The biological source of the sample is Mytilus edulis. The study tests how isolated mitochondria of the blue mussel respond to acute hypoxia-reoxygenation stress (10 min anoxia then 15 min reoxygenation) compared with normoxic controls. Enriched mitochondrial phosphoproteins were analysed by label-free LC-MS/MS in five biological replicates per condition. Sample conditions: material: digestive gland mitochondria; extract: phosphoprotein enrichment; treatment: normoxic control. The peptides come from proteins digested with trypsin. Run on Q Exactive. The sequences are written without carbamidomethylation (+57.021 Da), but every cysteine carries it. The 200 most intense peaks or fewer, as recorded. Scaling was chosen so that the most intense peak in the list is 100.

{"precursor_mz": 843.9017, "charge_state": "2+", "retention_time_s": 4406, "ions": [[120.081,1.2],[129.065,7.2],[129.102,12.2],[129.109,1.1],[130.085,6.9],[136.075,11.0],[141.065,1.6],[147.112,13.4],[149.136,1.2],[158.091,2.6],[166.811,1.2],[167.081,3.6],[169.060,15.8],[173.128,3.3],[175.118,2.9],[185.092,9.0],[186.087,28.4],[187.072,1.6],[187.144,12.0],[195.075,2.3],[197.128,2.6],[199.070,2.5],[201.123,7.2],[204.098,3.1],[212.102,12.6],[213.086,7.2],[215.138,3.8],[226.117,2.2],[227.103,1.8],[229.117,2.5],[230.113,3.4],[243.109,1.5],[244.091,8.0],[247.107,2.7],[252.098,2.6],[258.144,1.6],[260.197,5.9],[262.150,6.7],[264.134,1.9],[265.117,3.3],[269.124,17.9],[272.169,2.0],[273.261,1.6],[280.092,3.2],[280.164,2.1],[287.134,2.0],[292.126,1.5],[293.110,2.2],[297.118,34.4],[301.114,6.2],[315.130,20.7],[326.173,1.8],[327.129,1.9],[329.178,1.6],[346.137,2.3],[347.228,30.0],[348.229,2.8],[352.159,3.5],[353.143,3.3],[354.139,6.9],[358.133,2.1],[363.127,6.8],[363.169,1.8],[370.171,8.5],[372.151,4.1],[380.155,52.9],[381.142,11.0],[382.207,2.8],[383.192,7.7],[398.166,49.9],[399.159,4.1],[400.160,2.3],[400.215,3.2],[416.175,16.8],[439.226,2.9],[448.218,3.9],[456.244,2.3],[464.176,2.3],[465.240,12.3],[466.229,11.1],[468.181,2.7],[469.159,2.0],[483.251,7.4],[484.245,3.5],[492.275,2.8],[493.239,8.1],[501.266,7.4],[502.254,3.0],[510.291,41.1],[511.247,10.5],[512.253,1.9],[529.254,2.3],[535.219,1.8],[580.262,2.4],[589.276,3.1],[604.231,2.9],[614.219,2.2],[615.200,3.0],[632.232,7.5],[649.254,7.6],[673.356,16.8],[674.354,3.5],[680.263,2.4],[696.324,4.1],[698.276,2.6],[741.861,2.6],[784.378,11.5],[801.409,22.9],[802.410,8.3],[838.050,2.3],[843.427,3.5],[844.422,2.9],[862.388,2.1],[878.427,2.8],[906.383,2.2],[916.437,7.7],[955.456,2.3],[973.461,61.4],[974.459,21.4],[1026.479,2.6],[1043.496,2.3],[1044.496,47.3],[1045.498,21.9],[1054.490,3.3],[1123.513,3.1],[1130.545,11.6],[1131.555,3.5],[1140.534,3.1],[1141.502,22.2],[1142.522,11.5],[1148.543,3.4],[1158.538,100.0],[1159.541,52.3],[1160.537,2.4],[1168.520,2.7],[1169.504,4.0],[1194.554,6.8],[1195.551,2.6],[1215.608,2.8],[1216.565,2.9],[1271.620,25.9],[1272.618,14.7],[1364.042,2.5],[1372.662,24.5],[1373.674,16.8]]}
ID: EGQTINAGDQYYSLK (confident)
Formula: C73H111N19O27
Theoretical neutral mass: 1685.7897 Da
Precursor mass error: -0.5 ppm
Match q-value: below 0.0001
Source protein: NCAM (MEDL_9544, A0A8S3QLI7)
Location: 439-453
Taxon: Mytilus edulis
Neutral mass: 1685.789 Da
Residues the ladder does not order: E1-G2
Fragment matches: 1158.538 -> y10; 973.461 -> y8; 1159.541 -> y10 13C; 398.166 -> b4-H2O; 1044.496 -> y9; 510.291 -> y4; 297.118 -> b3-H2O; 347.228 -> y3; 186.087 -> internal GQ; 1271.620 -> y11; 1372.662 -> y12; 801.409 -> y6; 1141.502 -> y10-NH3; 1045.498 -> y9 13C; 974.459 -> y8 13C; 315.130 -> b3; 416.175 -> b4; 1373.674 -> y12 13C; 673.356 -> y5; 169.060 -> b2-H2O; 1272.618 -> y11 13C; 147.112 -> y1; 212.102 -> internal QT-H2O; 129.102 -> y1-H2O; 187.144 -> internal TI-CO; 784.378 -> y6-NH3; 136.075 -> Y immonium; 511.247 -> b5-H2O; 802.410 -> y6 13C; 244.091 -> internal DQ; 916.437 -> y7; 501.266 -> a5; 201.123 -> internal SL; 129.065 -> internal AG; 130.085 -> y1-NH3; 301.114 -> internal GDQ; 260.197 -> y2; 372.151 -> internal AGDQ; 696.324 -> b7-H2O; 215.138 -> internal TI; 674.354 -> y5 13C; 230.113 -> internal QT; 173.128 -> internal SL-CO; 400.215 -> internal GQTI; 1140.534 -> y10-H2O; 348.229 -> y3 13C; 492.275 -> y4-H2O; 741.861 -> y13-H2O++; 158.091 -> internal GQ-CO; 1026.479 -> y9-H2O; 197.128 -> internal TI-H2O; 1160.537 -> y10 13C2; 955.456 -> y8-H2O; 529.254 -> b5; 464.176 -> internal GDQY; 358.133 -> internal NAGD; 287.134 -> a3; 512.253 -> b5-H2O 13C; 264.134 -> internal QY-CO; 329.178 -> internal TIN; 187.072 -> b2; 292.126 -> internal QY; 243.109 -> internal NAG